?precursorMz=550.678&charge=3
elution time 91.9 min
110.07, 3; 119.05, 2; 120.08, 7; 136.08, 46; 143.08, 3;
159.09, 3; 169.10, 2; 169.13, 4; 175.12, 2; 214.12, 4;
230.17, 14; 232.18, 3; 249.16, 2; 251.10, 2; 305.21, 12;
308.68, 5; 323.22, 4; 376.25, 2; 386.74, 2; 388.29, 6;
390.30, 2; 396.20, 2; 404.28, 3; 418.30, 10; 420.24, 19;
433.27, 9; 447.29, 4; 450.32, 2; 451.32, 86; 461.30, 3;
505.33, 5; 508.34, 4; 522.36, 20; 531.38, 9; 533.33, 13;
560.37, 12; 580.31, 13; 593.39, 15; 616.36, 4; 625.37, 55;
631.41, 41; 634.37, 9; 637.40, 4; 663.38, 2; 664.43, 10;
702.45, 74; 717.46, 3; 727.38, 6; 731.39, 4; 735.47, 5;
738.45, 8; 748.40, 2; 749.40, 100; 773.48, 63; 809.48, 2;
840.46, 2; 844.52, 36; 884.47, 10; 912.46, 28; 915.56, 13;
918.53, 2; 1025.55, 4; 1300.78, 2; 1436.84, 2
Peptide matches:
1. [+304.2071]-AAIAAAAAAAAAK[+304.2071] (99%)
Modifications: a TMTpro tag on the N-terminus and a TMTpro tag on K13 | Elemental formula: C61[13C]14H130N16[15N]4O20 | Bond coverage: 12 of 12 | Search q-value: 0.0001 | Source protein: Large ribosomal subunit protein eL14 (Rpl14, Q9CR57) | Protein's organism: Mus musculus
What each peak is:
y1	451.32
b5	702.45
b6	773.48
b4	631.41
b7	844.52
y2	522.36
y3	593.39
b8	915.56
b3	560.37
cleaved tag	305.21
y4	664.43
y2-NH3	505.33
y5	735.47
int AAA	214.12
b2	447.29
int AA	143.08
b1	376.25

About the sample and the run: organism=Mus musculus. Digestion of the proteins employed trypsin. Spectra from Orbitrap Fusion Lumos.